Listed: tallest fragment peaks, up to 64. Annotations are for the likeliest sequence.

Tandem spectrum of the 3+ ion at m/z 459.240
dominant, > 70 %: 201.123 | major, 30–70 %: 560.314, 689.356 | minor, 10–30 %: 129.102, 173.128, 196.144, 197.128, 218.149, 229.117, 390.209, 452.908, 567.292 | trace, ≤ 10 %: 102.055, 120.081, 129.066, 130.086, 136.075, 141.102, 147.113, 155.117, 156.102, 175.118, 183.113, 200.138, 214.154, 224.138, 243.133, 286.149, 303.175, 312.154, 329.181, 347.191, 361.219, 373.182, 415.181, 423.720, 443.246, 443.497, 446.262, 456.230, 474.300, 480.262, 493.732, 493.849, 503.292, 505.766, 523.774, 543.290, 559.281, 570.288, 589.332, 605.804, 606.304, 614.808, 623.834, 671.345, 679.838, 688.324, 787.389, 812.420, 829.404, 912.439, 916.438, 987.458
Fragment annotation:
y2-NH3	201.123
y10^2+	567.292
y1-H2O	129.102
y2	218.149
y1	147.113
y1-NH3	130.086
y9^2+	523.774
a1	102.055
y2-H2O	200.138
b11-H2O^2+	606.304
y8^2+	480.262
y3-H2O	329.181
y11^2+	623.834
b2	243.133
y7^2+	423.720
y7-NH3	829.404
b8-H2O	912.439
b3-H2O	312.154
y3	347.191
y4	446.262
Proposed peptide: Q[Deamidated]ISSLRDEVEAK
Estimated probability: 0.95
Other candidates: none close
Mods: deamidation on Q1
Share of listed intensity explained: 41%
Cleavages seen: 9 of 11
Organism: Homo sapiens
Neutral mass: 1374.698 Da

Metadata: Species of origin: Homo sapiens. Protease used: trypsin. MS/MS fragmentation: HCD.